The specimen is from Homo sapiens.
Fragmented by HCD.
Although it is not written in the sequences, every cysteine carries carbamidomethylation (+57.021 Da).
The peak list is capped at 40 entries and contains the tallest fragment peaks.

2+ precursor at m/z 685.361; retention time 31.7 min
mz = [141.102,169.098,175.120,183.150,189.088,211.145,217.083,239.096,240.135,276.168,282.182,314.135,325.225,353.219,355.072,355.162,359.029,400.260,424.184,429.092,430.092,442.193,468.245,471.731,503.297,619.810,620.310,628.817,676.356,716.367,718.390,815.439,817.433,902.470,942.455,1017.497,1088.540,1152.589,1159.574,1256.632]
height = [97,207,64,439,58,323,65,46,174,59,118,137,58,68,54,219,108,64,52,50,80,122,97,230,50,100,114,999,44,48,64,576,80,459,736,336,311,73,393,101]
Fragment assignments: {"175.120": "y(1)", "276.168": "y(2)", "503.297": "y(4)", "718.390": "y(6)", "815.439": "y(7)", "902.470": "y(8)", "1017.497": "y(9)", "1088.540": "y(10)", "1159.574": "y(11)", "1256.632": "y(12)", "628.817": "y(12)²⁺", "211.145": "b(2)", "282.182": "b(3)", "353.219": "b(4)", "468.245": "b(5)", "619.810": "y(12)-H2O²⁺", "620.310": "y(12)-NH3²⁺", "183.150": "a(2)", "325.225": "a(4)", "676.356": "precursor-H2O²⁺", "141.102": "internal-PA-CO", "169.098": "internal-PA", "240.135": "internal-PAA", "355.162": "internal-PAAD", "442.193": "internal-PAADS"}
Leading candidate: IPAADSPSQNLTR
Reliability: confident
Theoretical neutral mass: 1368.6997 Da
From protein: Dual specificity protein phosphatase 22 (DUSP22, Q9NRW4)
Location: 53-65
Organism: Homo sapiens
Precursor neutral mass: 1368.707 Da